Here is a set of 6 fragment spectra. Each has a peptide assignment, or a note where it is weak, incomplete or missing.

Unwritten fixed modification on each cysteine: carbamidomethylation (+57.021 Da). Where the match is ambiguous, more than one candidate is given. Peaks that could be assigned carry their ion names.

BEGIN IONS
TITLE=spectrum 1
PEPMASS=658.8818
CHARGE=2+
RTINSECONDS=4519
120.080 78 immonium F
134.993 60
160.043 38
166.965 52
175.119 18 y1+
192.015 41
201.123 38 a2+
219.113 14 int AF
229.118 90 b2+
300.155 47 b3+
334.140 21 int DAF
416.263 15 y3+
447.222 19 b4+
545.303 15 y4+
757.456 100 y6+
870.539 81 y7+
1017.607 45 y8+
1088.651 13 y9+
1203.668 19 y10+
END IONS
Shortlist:
1. LDAFLVLEQLR | 99%

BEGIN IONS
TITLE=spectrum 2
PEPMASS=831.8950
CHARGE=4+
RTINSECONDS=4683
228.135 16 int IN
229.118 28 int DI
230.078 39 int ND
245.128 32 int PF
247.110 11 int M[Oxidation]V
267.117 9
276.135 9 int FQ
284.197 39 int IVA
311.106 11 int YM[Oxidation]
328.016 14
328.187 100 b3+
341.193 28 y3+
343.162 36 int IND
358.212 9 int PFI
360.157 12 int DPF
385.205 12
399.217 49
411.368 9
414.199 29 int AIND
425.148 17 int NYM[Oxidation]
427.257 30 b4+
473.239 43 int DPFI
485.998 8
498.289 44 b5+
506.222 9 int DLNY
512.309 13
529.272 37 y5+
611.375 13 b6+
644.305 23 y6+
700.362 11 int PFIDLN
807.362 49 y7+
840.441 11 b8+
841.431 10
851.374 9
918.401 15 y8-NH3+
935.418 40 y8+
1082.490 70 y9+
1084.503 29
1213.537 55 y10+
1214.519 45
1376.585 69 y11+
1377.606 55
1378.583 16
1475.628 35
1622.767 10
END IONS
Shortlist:
1. VDIVAINDPFIDLNYM[Oxidation]VYMFQYDSTHGK | 90%

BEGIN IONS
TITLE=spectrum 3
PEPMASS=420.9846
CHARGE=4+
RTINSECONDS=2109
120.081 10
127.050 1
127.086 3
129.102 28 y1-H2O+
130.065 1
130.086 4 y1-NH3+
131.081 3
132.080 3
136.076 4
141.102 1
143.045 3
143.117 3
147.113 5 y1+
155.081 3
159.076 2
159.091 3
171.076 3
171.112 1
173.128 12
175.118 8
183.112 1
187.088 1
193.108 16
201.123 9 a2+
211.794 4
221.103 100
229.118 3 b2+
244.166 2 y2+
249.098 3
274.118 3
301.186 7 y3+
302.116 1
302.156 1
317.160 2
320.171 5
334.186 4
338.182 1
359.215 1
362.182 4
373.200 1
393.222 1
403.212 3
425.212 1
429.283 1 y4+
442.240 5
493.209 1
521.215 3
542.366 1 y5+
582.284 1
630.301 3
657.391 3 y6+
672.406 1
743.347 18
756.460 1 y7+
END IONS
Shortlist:
1. VEGDLKGPEVDIKGPK | 45%
2. VEGDLKGPEVDLKGPK | 45%
The sequence fits with Ile and with Leu.

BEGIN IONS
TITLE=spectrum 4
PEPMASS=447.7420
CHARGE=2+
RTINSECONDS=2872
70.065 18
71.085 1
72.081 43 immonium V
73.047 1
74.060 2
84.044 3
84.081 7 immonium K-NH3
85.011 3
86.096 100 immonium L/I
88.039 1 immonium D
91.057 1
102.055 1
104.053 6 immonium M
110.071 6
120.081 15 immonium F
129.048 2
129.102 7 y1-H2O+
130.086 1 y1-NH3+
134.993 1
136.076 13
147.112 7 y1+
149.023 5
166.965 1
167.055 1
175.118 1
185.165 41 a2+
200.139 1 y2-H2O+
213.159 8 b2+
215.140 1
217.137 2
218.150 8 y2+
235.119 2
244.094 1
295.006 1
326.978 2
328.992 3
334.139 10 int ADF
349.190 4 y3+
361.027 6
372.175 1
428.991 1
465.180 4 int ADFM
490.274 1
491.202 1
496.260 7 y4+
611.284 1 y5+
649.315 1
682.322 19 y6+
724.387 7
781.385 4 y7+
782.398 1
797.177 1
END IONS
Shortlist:
1. LVADFMAK | 99%

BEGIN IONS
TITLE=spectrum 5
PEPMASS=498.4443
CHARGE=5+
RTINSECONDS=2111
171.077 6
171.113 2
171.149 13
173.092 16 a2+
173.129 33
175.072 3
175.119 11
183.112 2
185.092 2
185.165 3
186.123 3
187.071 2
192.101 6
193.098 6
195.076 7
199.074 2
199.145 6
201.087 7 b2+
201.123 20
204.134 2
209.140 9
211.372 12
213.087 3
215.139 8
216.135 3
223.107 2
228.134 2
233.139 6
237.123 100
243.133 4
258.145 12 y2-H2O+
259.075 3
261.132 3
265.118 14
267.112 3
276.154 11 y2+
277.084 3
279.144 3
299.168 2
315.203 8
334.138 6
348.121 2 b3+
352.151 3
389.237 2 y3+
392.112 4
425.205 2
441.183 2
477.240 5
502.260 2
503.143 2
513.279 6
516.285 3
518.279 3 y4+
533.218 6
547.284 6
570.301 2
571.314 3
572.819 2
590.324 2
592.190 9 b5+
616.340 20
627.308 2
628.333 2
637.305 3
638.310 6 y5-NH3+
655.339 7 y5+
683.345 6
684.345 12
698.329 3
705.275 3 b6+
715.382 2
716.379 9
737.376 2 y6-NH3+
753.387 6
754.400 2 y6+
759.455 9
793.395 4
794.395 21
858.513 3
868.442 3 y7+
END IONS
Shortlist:
1. AEM[Oxidation]EDLVSSKDDVGKNVHELEK | 90%

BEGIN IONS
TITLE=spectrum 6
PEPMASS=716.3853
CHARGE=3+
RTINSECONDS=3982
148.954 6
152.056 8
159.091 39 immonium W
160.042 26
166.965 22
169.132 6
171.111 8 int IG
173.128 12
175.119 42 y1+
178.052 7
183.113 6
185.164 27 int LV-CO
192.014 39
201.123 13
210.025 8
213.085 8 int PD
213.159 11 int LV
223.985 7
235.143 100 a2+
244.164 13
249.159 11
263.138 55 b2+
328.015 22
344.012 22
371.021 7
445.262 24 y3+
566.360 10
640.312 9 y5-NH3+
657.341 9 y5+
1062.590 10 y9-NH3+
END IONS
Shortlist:
1. VYIGSFWSQPLLVPDNRR | 60%

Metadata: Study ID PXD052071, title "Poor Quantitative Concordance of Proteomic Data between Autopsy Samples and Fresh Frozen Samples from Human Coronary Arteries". The material is from Homo sapiens. Proteins were proteolysed with trypsin. Data were collected with HCD fragmentation on Q Exactive HF.